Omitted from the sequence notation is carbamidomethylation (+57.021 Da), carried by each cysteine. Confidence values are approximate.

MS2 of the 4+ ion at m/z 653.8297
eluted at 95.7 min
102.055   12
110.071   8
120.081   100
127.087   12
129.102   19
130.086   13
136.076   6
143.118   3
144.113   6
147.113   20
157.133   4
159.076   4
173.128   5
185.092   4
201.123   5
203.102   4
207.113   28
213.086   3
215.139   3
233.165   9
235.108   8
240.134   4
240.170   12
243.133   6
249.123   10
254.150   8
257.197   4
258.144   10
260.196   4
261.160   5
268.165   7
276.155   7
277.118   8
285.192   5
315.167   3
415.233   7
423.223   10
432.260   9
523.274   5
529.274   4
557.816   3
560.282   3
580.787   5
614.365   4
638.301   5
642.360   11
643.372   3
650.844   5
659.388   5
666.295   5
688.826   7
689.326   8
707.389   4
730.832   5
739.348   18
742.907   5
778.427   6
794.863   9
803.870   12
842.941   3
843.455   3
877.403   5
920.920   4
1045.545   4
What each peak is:
* 102.06 = immonium E
* 110.07 = immonium H
* 120.08 = immonium F
* 129.10 = y1-H2O
* 130.09 = y1-NH3
* 144.11 = a1
* 147.11 = y1
* 173.13 = internal-LS-CO
* 185.09 = internal-TT-H2O
* 201.12 = internal-LS
* 203.10 = internal-TT
* 207.11 = internal-SF-CO
* 233.17 = internal-LF-CO
* 235.11 = internal-SF
* 249.12 = internal-FE-CO
* 257.20 = a2
* 258.14 = y2-H2O
* 261.16 = internal-LF
* 268.17 = b2-NH3
* 276.16 = y2
* 277.12 = internal-FE
* 285.19 = b2
* 315.17 = internal-GGLS
* 415.23 = b3-NH3
* 423.22 = y3
* 432.26 = b3
* 523.27 = y8^2
* 560.28 = y4
* 580.79 = y9^2
* 638.30 = y10^2
* 642.36 = b6-NH3
* 659.39 = b6
* 688.83 = y11^2
* 689.33 = y5
* 730.83 = y12-NH3^2
* 739.35 = y12^2
* 794.86 = y13-H2O^2
* 803.87 = y13^2
* 877.40 = y14^2
* 920.92 = y15^2
* 1045.55 = y8
Sequence: (carb)-KLFIGGLSFETTDDSLREHFEK
Match confidence: 99%
Other possibilities: none found
Chemical formula: C117H178N30O38 | Monoisotopic mass: 2611.2918 Da | Mass error: -0.8 ppm | Source protein: Heterogeneous nuclear ribonucleoprotein A3 (HNRNPA3, P51991) | Taxon: Homo sapiens | Observed mass: 2611.290 Da

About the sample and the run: The sample derives from Homo sapiens. Digestion protease: trypsin. Precursor fragmentation: HCD.